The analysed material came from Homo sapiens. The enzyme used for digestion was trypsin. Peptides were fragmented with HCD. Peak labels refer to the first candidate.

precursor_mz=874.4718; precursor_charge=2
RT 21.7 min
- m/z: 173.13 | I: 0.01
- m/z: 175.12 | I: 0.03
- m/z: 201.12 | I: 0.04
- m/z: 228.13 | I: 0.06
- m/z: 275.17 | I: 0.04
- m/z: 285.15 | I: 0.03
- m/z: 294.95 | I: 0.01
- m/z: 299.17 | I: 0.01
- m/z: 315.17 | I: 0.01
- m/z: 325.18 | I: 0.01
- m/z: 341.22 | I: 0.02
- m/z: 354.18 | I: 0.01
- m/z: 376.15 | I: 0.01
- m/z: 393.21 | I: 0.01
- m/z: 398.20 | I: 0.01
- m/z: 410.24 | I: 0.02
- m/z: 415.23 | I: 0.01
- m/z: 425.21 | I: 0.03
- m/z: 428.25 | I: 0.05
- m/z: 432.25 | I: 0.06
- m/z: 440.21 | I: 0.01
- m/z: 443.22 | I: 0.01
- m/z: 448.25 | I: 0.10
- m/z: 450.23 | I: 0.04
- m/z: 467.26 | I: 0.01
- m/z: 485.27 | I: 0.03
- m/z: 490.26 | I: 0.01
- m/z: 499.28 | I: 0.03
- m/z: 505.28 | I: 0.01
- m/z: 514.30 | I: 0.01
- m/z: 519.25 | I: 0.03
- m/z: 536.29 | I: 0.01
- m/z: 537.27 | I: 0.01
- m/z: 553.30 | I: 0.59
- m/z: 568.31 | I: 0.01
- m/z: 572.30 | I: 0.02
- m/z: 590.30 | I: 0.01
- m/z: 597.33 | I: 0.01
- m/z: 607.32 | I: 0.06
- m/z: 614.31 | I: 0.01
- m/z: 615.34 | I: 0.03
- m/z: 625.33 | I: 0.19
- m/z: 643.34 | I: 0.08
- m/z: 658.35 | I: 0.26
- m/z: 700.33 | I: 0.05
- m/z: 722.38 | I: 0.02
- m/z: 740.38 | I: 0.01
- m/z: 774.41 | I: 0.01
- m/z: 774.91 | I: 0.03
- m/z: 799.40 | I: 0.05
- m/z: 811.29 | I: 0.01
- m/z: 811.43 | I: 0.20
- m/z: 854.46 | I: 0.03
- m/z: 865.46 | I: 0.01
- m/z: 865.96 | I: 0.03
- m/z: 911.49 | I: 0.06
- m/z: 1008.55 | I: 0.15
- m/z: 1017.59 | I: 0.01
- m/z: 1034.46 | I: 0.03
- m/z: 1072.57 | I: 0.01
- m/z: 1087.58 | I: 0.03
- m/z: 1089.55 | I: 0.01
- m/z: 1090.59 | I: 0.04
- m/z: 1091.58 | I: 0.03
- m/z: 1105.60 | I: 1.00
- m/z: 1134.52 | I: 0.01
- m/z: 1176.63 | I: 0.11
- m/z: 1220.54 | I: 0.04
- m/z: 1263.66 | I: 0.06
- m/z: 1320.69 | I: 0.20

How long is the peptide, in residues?
It contains 18 residues.

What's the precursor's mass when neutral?
1746.929 Da = 2 × (m/z − 1.00728).

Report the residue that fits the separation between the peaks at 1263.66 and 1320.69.
That is a gap of 57.03, so it matches glycine (G) (residue mass 57.02).

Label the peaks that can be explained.
173.13 (int SI-CO), 175.12 (y1), 201.12 (int SI), 410.24 (b4-H2O), 415.23 (y4-NH3), 428.25 (b4), 432.25 (y4), 448.25 (int PPGPV), 467.26 (b5-H2O), 485.27 (b5), 553.30 (y11++), 572.30 (b6), 615.34 (a7), 625.33 (b7-H2O), 643.34 (b7), 658.35 (y6), 722.38 (b8-H2O), 740.38 (b8), 854.46 (y8), 865.46 (precursor-H2O++), 865.96 (precursor-NH3++), 911.49 (y9), 1008.55 (y10), 1072.57 (b12-H2O), 1087.58 (y11-H2O), 1090.59 (b12), 1105.60 (y11), 1176.63 (y12), 1263.66 (y13), 1320.69 (y14)

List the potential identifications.
(+42.01)-SLGKGSAPPGPVPEGSIR
How sure: 95%
Lower-ranked matches: none in contention

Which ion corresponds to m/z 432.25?
The ion y4 gives the peak at m/z 432.25; it corresponds to the last 4 residues (GSIR), charge 1+.

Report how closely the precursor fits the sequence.
Computed m/z 874.4705, giving +1.5 ppm error.

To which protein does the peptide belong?
Glutathione S-transferase omega-1 (GSTO1, P78417), residues 8 to 25.